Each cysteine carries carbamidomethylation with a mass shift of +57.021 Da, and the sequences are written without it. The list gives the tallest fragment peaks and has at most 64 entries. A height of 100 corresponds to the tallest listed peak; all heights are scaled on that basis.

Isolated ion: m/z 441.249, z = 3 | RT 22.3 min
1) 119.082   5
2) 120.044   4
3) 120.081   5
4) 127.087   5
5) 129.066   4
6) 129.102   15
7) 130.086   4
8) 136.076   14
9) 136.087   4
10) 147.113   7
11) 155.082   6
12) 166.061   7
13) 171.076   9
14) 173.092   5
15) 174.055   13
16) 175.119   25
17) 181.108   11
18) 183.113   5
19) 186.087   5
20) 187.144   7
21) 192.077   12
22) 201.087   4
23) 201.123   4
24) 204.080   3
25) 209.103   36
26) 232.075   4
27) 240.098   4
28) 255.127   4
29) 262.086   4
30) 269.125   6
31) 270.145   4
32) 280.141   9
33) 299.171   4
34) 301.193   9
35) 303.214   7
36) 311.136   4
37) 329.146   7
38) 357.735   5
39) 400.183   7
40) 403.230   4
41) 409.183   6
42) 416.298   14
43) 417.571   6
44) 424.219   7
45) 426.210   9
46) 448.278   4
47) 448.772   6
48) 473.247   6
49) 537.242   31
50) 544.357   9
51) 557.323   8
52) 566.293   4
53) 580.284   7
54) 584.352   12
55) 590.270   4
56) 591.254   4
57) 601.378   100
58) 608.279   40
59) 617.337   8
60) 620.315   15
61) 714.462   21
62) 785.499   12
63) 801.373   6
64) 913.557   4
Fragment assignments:
175.119 → y1
303.214 → y2
416.298 → y3
544.357 → y4
601.378 → y5
301.193 → y5(2+)
714.462 → y6
357.735 → y6(2+)
785.499 → y7
913.557 → y8
557.323 → y10(2+)
417.571 → y11(3+)
209.103 → b2
280.141 → b3
409.183 → b4
537.242 → b5
269.125 → b5(2+)
608.279 → b6
584.352 → y5-17
448.772 → y8-17(2+)
617.337 → y11-17(2+)
590.270 → b6-18
591.254 → b6-17
181.108 → a2
580.284 → a6
173.092 → internal-AE-28
186.087 → internal-GQ
201.087 → internal-AE
299.171 → internal-IGQ
311.136 → internal-AEQ-18
329.146 → internal-AEQ
400.183 → internal-AEQA
Ranked matches:
- AHAEQAIGQLKR (99%)
Modifications: none | Chemical formula: C56H96N20O17 | Explained intensity: 68% | Bonds covered: 11 of 11 | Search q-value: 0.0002 | Order not fixed by the main ion series: none

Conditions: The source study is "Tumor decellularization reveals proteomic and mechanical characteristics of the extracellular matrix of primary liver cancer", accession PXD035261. This one is from Homo sapiens. The proteins were cleaved with trypsin. Instrument = Orbitrap Fusion Lumos; fragmentation = HCD.